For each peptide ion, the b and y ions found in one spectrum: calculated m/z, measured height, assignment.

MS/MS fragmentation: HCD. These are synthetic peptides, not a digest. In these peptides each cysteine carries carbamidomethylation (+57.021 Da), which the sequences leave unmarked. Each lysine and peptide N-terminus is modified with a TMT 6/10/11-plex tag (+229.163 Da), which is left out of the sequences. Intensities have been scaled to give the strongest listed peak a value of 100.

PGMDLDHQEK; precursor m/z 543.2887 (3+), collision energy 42
327.22 1 b1
376.28 62 y1
384.24 18 b2
385.72 14 y4++
443.24 2 y5++
498.24 10 b7++
505.32 73 y2
515.28 19 b3
557.29 1 y7++
562.27 4 b8++
626.80 2 b9++
630.31 100 b4
633.38 56 y3
743.40 12 b5
770.44 10 y4
858.42 81 b6
885.46 4 y5
995.48 4 b7

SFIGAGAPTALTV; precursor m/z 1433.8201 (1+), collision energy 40
219.13 4 y2
317.20 85 b1
464.27 100 b2
577.35 41 b3
634.38 64 b4
705.41 42 b5
762.43 58 b6
833.47 17 b7
1031.57 1 b9

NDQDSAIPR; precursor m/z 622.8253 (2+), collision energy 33
272.17 29 y2
459.24 43 b2
543.32 100 y5
702.33 86 b4
786.41 29 y7
860.39 29 b6
973.48 43 b7

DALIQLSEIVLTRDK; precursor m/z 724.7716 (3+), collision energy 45
324.21 2 y3++
345.20 57 b1
374.73 2 y4++
376.28 44 y1
416.23 60 b2
431.27 2 y5++
480.81 2 y6++
491.30 16 y2
529.32 100 b3
537.35 14 y7++
601.87 2 y8++
642.40 54 b4
645.38 6 y9++
701.93 5 y10++
748.45 5 y4
765.96 4 y11++
770.46 41 b5
822.50 4 y12++
861.54 7 y5
883.55 8 b6
899.02 3 b14++
960.60 7 y6
970.58 4 b7
1073.69 4 y7
1099.62 9 b8
1202.73 3 y8
1212.70 3 b9
1289.76 11 y9
1402.85 7 y10
1530.91 7 y11

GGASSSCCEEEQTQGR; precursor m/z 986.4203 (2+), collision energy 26
175.12 18 y1
415.25 28 b3
461.25 33 y4
502.28 19 b4
589.31 80 y5
676.35 23 b6
718.35 55 y6
847.39 40 y7
1125.45 45 b9
1136.46 21 y9
1254.49 51 b10
1296.49 18 y10
1383.53 100 y11
1470.56 23 y12
1511.59 22 b12
1612.64 16 b13

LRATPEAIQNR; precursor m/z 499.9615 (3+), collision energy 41
175.12 70 y1
250.18 51 b2++
265.66 1 y4++
285.70 7 b3++
289.16 17 y2
336.22 12 b4++
343.25 25 b1
384.75 3 b5++
414.22 9 y7++
417.22 45 y3
449.27 100 b6++
484.79 91 b7++
499.36 4 b2
530.30 43 y4
541.33 24 b8++
570.39 2 b3
578.32 3 y10++
601.34 97 y5
605.36 12 b9++
730.38 52 y6
827.44 80 y7
897.54 28 b6
928.48 10 y8
968.57 27 b7
999.52 13 y9
1081.66 5 b8

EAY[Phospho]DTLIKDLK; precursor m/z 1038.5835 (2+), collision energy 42
359.21 71 b1
376.28 50 y1
430.25 33 b2
489.36 100 y2
537.87 3 y5++
594.41 2 y6++
604.39 24 y3
644.93 10 y7++
673.28 9 b3
702.45 1 y8++
736.89 2 b8++
788.31 36 b4
794.41 10 b9++
859.48 1 y10++
889.35 10 b5
961.64 17 y4
1002.44 9 b6
1074.73 7 y5
1115.52 6 b7
1187.81 3 y6
1288.86 6 y7
1403.89 1 y8
1472.78 1 b8
1587.81 1 b9

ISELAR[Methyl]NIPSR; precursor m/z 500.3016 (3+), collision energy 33
175.12 87 y1
180.11 3 y3++
262.15 4 y2
343.25 17 b1
359.20 62 y3
430.29 10 b2
457.29 29 b6++
470.79 89 y8++
472.29 31 y4
514.31 73 b7++
535.31 6 y9++
559.33 81 b3
570.85 100 b8++
578.83 41 y10++
586.33 62 y5
619.38 7 b9++
662.89 95 b10++
743.45 30 b5

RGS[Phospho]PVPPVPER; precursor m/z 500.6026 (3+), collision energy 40
175.12 57 y1
193.64 13 b1++
222.15 23 b2++
299.17 12 y5++
304.16 2 y2
305.65 30 b3++
347.70 53 y6++
354.18 2 b4++
386.27 7 b1
401.21 46 y3
403.71 17 b5++
443.29 4 b2
500.28 38 y4
597.34 69 y5
694.39 100 y6
793.46 3 y7
806.41 3 b5
890.51 21 y8

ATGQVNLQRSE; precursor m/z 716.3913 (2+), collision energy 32
148.06 2 y1
235.09 13 y2
301.21 62 b1
391.19 12 y3
402.26 27 b2
459.28 12 b3
519.25 13 y4
587.34 54 b4
599.35 100 b9++
632.34 12 y5
642.86 44 b10++
686.40 48 b5
746.38 20 y6
800.45 58 b6
845.45 16 y7
913.53 42 b7
973.51 5 y8
1030.53 30 y9
1041.59 22 b8
1131.58 59 y10

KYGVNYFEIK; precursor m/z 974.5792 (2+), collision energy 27
376.28 100 y1
489.36 70 y2
587.43 61 b1
618.40 21 y3
665.88 6 b7++
730.40 40 b8++
750.49 26 b2
765.47 18 y4
786.94 33 b9++
906.58 19 b4
928.53 15 y5
1020.62 16 b5
1042.58 19 y6
1198.67 19 y8
1330.76 16 b7
1361.73 28 y9
1459.80 32 b8
1572.88 23 b9

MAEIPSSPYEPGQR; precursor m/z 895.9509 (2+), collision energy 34
175.12 14 y1
303.18 1 y2
361.21 28 b1
432.25 20 b2
457.25 71 y4
561.29 100 b3
586.29 3 y5
674.37 57 b4
771.43 2 b5
846.41 10 y7
858.46 4 b6
933.44 4 y8
945.49 8 b7
1020.47 3 y9
1117.53 45 y10
1205.61 1 b9
1230.61 8 y11
1334.65 5 b10
1359.65 3 y12
1430.69 7 y13
1431.70 5 b11

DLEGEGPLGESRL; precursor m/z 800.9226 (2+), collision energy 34
288.20 6 y2
345.20 100 b1
375.24 70 y3
458.28 28 b2
504.28 3 y4
561.30 9 y5
587.32 41 b3
644.35 14 b4
735.38 19 b12++
771.44 8 y7
773.39 34 b5
828.46 34 y8
830.41 36 b6
927.46 3 b7
957.50 3 y9
1014.52 22 y10
1040.55 9 b8
1097.57 6 b9
1143.56 12 y11
1226.61 11 b10
1256.65 19 y12
1313.64 2 b11